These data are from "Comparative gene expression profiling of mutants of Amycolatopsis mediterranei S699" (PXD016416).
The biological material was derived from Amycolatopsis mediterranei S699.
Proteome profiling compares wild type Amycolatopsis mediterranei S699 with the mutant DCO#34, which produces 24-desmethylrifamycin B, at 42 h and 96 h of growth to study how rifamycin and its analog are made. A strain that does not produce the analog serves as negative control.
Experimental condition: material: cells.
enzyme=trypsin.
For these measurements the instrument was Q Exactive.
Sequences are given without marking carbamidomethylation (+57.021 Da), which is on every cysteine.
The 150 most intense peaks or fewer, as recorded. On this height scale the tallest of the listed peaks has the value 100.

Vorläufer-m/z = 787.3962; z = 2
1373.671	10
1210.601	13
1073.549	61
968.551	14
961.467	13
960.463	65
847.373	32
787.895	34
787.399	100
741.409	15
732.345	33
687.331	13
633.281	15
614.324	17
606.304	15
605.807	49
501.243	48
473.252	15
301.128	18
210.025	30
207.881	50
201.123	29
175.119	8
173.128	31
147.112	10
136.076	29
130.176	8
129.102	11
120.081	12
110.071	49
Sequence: TVYHILDVGENGEK (high)
Modifications: none | Formula: C69H108N18O24 | Calculated mass: 1572.7784 Da | Mass error: -0.3 ppm | Matched intensity: 84% | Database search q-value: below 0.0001 | Species: Amycolatopsis mediterranei
Matched peaks: {"110.071": "immonium H", "129.102": "y(1)-H2O", "136.076": "immonium Y", "147.112": "y(1)", "173.128": "a(2)", "201.123": "b(2)", "301.128": "internal YH", "473.252": "a(4)", "501.243": "b(4)", "605.807": "y(11) 2+", "606.304": "y(11) 2+ M+1", "614.324": "b(5)", "633.281": "y(6)", "687.331": "y(12) 2+", "732.345": "y(7)", "787.399": "precursor 2+", "787.895": "precursor 2+ M+1", "847.373": "y(8)", "960.463": "y(9)", "961.467": "y(9) M+1", "1073.549": "y(10)", "1210.601": "y(11)", "1373.671": "y(12)"}